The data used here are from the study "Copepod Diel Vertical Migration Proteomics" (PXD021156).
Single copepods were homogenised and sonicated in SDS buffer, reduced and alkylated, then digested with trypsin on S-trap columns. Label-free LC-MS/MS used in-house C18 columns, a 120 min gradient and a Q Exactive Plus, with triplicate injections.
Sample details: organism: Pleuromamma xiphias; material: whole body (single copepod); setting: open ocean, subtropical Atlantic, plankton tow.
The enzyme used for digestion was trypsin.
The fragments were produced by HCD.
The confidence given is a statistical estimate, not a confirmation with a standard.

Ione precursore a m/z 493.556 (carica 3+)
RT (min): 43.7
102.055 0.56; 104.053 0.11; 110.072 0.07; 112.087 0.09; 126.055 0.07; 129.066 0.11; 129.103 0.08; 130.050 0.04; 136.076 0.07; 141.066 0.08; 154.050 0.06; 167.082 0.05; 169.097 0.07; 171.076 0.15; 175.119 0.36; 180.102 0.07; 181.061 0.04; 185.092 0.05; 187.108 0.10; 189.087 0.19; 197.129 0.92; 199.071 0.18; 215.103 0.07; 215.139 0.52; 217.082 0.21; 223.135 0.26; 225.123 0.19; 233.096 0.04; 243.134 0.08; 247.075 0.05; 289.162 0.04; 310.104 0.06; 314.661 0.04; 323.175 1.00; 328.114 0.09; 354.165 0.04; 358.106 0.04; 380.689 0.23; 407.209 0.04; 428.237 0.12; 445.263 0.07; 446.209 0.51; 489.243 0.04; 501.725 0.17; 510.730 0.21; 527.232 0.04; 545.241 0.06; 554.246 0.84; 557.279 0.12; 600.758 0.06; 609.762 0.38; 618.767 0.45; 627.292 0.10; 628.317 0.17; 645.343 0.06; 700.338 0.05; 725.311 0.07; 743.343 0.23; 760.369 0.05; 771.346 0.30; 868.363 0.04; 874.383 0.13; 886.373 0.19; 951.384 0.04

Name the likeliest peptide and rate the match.
ELESEMDAENRR
Confidence in the match: 99%

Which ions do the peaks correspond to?
- a1, 102.055
- imm(M), 104.053
- imm(R-NH3), 112.087
- y1, 175.119
- int(ES-CO), 189.087
- int(ES-H2O), 199.071
- a2, 215.139
- int(ES), 217.082
- y3++, 223.135
- b2-H2O, 225.123
- b2, 243.134
- int(MD), 247.075
- y5-NH3++, 314.661
- y5++, 323.175
- b3-H2O, 354.165
- y6++, 380.689
- y3-NH3, 428.237
- y3, 445.263
- y7++, 446.209
- y8-H2O++, 501.725
- y8++, 510.730
- y9-H2O++, 545.241
- y9++, 554.246
- y4-NH3, 557.279
- y10-H2O++, 609.762
- y10++, 618.767
- y5-NH3, 628.317
- y5, 645.343
- y6-NH3, 743.343
- y6, 760.369
- y7-NH3, 874.383